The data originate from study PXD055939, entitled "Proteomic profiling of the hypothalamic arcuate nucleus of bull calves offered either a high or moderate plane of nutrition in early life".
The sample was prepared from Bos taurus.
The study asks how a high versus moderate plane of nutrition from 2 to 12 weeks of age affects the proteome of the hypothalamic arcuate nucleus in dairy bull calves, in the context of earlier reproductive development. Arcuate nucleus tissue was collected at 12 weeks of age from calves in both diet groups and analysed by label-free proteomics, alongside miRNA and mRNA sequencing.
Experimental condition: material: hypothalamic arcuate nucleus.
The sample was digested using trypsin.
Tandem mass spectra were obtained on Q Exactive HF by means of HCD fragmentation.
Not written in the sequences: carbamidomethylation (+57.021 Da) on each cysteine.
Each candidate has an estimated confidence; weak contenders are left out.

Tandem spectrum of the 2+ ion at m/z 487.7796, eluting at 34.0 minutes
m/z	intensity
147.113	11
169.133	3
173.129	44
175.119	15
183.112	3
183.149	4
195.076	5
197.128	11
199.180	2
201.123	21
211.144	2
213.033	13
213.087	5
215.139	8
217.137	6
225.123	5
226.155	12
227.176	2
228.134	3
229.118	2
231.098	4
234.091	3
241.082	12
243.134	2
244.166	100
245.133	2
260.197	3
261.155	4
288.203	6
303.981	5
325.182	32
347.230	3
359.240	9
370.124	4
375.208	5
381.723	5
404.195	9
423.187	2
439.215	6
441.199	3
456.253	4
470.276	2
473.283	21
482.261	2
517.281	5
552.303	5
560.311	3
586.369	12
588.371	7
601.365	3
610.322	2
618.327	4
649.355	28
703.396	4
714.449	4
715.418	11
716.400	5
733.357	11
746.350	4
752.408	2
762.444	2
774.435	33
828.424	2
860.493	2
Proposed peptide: TVADLQTVK
Conf.: 99%
Mass error: +0.2 ppm
Bonds covered: 5 of 8
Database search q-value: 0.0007
Protein: Long-chain specific acyl-CoA dehydrogenase, mitochondrial (ACADL, A0AAA9U0U6)
Location: 326-334
Neutral mass: 973.545 Da
Residues the ladder does not order: T1-V2, L5-Q6, T7-V8
Ion assignments:
- y1, 147.113
- y3, 347.230
- y5, 588.371
- y6, 703.396
- y7, 774.435
- b2, 201.123
- b2-H2O, 183.112
- b5-H2O, 482.261
- b6-H2O, 610.322
- a2, 173.129
- a3, 244.166
- internal-DL, 229.118